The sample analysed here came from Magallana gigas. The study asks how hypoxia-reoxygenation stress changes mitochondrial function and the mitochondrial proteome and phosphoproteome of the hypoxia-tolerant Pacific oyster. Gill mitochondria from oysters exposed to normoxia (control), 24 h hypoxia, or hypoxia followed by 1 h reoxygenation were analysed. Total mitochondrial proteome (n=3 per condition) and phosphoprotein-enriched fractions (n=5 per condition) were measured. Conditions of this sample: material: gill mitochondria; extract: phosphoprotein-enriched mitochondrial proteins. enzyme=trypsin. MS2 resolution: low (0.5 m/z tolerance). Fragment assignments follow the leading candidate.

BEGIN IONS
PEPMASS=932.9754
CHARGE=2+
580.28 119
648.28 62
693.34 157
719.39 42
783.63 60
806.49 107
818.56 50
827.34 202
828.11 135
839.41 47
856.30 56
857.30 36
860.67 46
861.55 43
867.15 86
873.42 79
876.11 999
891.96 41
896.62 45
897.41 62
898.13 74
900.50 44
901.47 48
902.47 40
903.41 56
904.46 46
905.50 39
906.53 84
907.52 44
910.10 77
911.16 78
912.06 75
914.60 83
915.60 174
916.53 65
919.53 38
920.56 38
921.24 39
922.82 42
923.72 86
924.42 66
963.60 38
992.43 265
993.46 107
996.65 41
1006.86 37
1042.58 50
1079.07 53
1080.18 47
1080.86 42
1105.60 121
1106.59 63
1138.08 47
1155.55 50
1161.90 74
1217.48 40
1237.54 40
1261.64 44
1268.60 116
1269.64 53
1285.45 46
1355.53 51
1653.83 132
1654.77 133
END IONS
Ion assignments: y6 at 580.28 | y7 at 693.34 | y8 at 806.49 | y15++ at 827.34 | b8-NH3 at 856.30 | b8-NH3 iso1 at 857.30 | y16-H2O++ at 867.15 | b8 at 873.42 | y16++ at 876.11 | precursor-H2O++ at 923.72 | y9 at 992.43 | y9 iso1 at 993.46 | y10 at 1105.60 | y10 iso1 at 1106.59 | b10-NH3 at 1155.55 | y11 or b11-NH3 at 1268.60 | y15 at 1653.83 | y15 iso1 at 1654.77
Candidates:
1. NPPSNSYIWIITSGSTK | 99%
Mods: none; Formula: C84H129N21O27; Calculated monoisotopic mass: 1863.9367 Da; Mass error: -0.2 ppm; Intensity explained: 53%; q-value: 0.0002; From protein: Metalloendopeptidase (A0A8W8NPI6); Position in protein: 603-619; Neutral mass: 1863.936 Da; Stretches of unproven order: P3-Y7, T12-K17